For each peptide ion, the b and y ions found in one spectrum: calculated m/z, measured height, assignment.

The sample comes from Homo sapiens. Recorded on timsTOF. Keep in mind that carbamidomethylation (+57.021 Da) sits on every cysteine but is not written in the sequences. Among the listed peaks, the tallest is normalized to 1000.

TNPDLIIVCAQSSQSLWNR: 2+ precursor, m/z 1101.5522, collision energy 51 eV
[428.1776,423] = b(4)
[541.2617,551] = b(5)
[588.3253,1000] = y(4)
[654.3457,167] = b(6)
[675.3573,756] = y(5)
[767.4298,936] = b(7)
[866.4982,692] = b(8)
[890.4479,372] = y(7)
[977.4799,820] = y(8)
[1097.5659,615] = b(10)
[1312.6566,808] = b(12)
[1435.6747,551] = y(12)

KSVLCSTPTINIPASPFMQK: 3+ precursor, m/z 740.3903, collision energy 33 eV
[325.6702,547] = y(5)^2
[406.2119,188] = y(3)
[428.2867,271] = b(4)
[453.2311,418] = y(8)^2
[509.7731,659] = y(9)^2
[544.2944,347] = b(10)^2
[588.3174,135] = b(5)
[601.3159,441] = b(11)^2
[650.3331,376] = y(5)
[657.8579,435] = b(12)^2
[675.3494,300] = b(6)
[722.3868,235] = y(13)^2
[737.3651,153] = y(6)
[741.9029,76] = b(14)^2
[776.3971,718] = b(7)
[808.4022,694] = y(7)
[905.4550,941] = y(8)
[907.4795,365] = b(17)^2
[974.4976,200] = b(9)
[1018.5390,541] = y(9)
[1087.5817,353] = b(10)
[1132.5819,265] = y(10)
[1201.6245,1000] = b(11)
[1314.7086,59] = b(12)

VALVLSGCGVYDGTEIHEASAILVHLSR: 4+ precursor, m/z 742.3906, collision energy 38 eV
[284.1969,632] = b(3)
[306.1848,337] = y(5)^2
[375.2350,215] = y(3)
[383.2653,123] = b(4)
[496.3493,570] = b(5)
[512.2939,945] = y(4)
[611.3624,613] = y(5)
[666.8727,570] = y(12)^2
[723.4148,405] = y(13)^2
[724.4464,368] = y(6)
[787.9361,350] = y(14)^2
[837.5305,509] = y(7)
[838.4600,503] = y(15)^2
[866.9706,638] = y(16)^2
[908.5676,423] = y(8)
[924.4841,466] = y(17)^2
[995.5997,503] = y(9)
[1006.0158,1000] = y(18)^2
[1055.5500,405] = y(19)^2
[1066.6367,251] = y(10)
[1192.5868,583] = y(22)^2
[1195.6793,239] = y(11)
[1332.7383,294] = y(12)
[1445.8223,147] = y(13)

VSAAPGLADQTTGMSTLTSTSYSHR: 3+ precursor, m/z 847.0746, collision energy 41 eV
[258.1448,564] = b(3)
[399.2099,197] = y(3)
[483.2562,1000] = b(6)
[576.7858,769] = y(10)^2
[596.3402,265] = b(7)
[649.3052,564] = y(5)
[667.3774,179] = b(8)
[750.3529,547] = y(6)
[837.3849,624] = y(7)
[938.4326,658] = y(8)
[972.4418,359] = y(18)^2
[1051.5167,427] = y(9)
[1106.0210,342] = y(21)^2
[1141.5396,692] = y(22)^2
[1152.5643,342] = y(10)
[1239.5964,248] = y(11)

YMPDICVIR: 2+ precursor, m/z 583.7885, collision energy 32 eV
[295.1111,195] = b(2)
[387.2714,287] = y(3)
[547.3021,369] = y(4)
[620.2748,205] = b(5)
[660.3862,477] = y(5)
[775.4131,441] = y(6)
[872.4658,1000] = y(7)

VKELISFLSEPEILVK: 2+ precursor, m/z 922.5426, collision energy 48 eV
[246.1812,736] = y(2)
[357.2133,512] = b(3)
[470.2973,1000] = b(4)
[472.3493,208] = y(4)
[583.3813,576] = b(5)
[670.4134,352] = b(6)
[698.4447,400] = y(6)
[817.4818,520] = b(7)
[827.4873,424] = y(7)
[914.5193,152] = y(8)
[930.5659,672] = b(8)
[1017.5979,424] = b(9)
[1027.6034,496] = y(9)
[1174.6718,856] = y(10)
[1261.7039,448] = y(11)
[1374.7878,168] = y(12)

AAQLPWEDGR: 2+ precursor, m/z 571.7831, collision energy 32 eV
[271.1401,569] = b(3)
[384.2242,371] = b(4)
[476.2100,376] = y(4)
[667.3562,381] = b(6)
[759.3420,1000] = y(6)
[872.4261,332] = y(7)
[1000.4847,366] = y(8)

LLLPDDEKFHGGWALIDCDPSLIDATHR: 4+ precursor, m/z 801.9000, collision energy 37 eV
[312.1779,450] = y(2)
[413.2256,262] = y(3)
[413.2325,372] = y(7)^2
[484.2627,47] = y(4)
[505.2749,1000] = y(9)^2
[599.2896,519] = y(5)
[642.8037,429] = y(11)^2
[700.3171,539] = y(12)^2
[712.3737,314] = y(6)
[813.4012,502] = y(14)^2
[846.9409,613] = b(15)^2
[848.9198,382] = y(15)^2
[912.4897,665] = y(8)
[941.9595,424] = y(16)^2
[1009.5425,414] = y(9)

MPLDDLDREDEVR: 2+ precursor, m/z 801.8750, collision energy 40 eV
[274.1874,273] = y(2)
[342.1846,443] = b(3)
[403.2299,483] = y(3)
[457.2115,125] = b(4)
[518.2569,170] = y(4)
[572.2385,244] = b(5)
[647.2995,256] = y(5)
[685.3225,250] = b(6)
[800.3495,273] = b(7)
[803.4006,1000] = y(6)
[1200.5201,233] = b(10)
[1329.5627,51] = b(11)